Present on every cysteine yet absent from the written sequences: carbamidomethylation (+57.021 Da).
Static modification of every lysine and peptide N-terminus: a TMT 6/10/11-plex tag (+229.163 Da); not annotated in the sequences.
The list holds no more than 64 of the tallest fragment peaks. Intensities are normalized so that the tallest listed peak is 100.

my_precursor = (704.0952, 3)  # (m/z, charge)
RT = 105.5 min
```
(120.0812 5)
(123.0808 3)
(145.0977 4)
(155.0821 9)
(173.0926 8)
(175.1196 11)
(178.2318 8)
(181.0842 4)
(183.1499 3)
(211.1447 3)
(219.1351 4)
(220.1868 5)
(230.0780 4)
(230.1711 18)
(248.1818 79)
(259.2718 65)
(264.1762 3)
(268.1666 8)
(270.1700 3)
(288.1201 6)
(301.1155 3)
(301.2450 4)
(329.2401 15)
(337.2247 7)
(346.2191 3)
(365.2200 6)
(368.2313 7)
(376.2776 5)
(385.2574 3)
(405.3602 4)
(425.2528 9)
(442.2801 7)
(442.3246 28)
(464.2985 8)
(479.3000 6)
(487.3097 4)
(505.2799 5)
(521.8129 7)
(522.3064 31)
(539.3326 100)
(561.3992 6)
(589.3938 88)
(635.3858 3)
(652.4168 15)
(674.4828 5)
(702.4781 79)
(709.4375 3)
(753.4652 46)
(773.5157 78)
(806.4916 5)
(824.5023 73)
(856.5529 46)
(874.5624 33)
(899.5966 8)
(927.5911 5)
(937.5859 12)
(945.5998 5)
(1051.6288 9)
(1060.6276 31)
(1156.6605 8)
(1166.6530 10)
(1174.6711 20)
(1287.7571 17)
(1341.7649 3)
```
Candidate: VLFIATANNLATIPGPLR
Chance of being right: 90%
PTMs: only the fixed ones | Elemental formula: C95[13C]4H165N24[15N]O25 | Mass error: +5.9 ppm | Explained intensity: 71% | Backbone bonds with an ion: 16 of 17 | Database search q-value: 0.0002 | Protein: Lon protease 1 (lon1, P37945) | Protein's organism: Bacillus subtilis | Observed mass: 2109.264 Da
Peak annotations: y5 at 539.3326; b3 at 589.3938; b4 at 702.4781; b5 at 773.5157; y8 at 824.5023; b6-H2O at 856.5529; y7 at 753.4652; b6 at 874.5624; y5-NH3 at 522.3064; b2 at 442.3246; intact tag at 230.1711; y6 at 652.4168; b1 at 329.2401; y9 at 937.5859; y1 at 175.1196; y10 at 1051.6288; y4-NH3 at 425.2528; int(PG) at 155.0821; int(IPG) at 268.1666; b9-NH3 at 1156.6605; int(AT) at 173.0926; y3-NH3 at 368.2313; y4 at 442.2801; int(IPGP) at 365.2200; a3 at 561.3992; imm. F at 120.0812; b7-H2O at 927.5911; y8-H2O at 806.4916; a4 at 674.4828; b7 at 945.5998; int(AT-CO) at 145.0977; a1 at 301.2450; y6-NH3 at 635.3858; int(IP-CO) at 183.1499; int(IP) at 211.1447; y5^2+ at 270.1700; y3 at 385.2574

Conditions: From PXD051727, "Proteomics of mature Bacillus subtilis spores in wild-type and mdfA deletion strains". The sample was prepared from Bacillus subtilis PY79. Conditions of this sample: strain: PY79; material: mature spores; extract: high pH reversed-phase peptide fraction; fraction: 8. Proteins were cut into peptides with trypsin. Analysis was carried out on Orbitrap Fusion.